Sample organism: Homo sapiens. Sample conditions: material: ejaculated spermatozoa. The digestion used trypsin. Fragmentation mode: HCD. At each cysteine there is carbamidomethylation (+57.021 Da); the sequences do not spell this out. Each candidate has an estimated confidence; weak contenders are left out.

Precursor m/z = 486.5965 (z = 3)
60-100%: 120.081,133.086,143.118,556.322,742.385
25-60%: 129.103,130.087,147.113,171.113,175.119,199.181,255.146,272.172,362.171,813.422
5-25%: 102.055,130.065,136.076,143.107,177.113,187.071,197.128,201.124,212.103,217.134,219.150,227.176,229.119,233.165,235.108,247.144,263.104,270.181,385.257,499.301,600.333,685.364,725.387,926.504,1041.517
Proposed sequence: GLVFDIAGEGNLPR
Assignment confidence: 0.99
Other possibilities: -
Mods: none
Elemental formula: C65H104N18O20
Intensity explained: 68%
Cleavages seen: 11 of 13
Protein's organism: Homo sapiens
Stretches of unproven order: G1-L2, F4-D5
Fragment matches:
Imm-E: 102.055
Imm-F: 120.081
a(2): 143.118
b(2): 171.113
y(1): 175.119
internal-GE: 187.071
internal-DI-CO: 201.124
internal-VF-CO: 219.150
internal-DI: 229.119
internal-FD-CO: 235.108
internal-VF: 247.144
y(2)-NH3: 255.146
internal-FD: 263.104
b(3): 270.181
y(2): 272.172
internal-VFD: 362.171
y(3): 385.257
y(4): 499.301
y(5): 556.322
y(6): 685.364
y(7): 742.385
y(8): 813.422
y(9): 926.504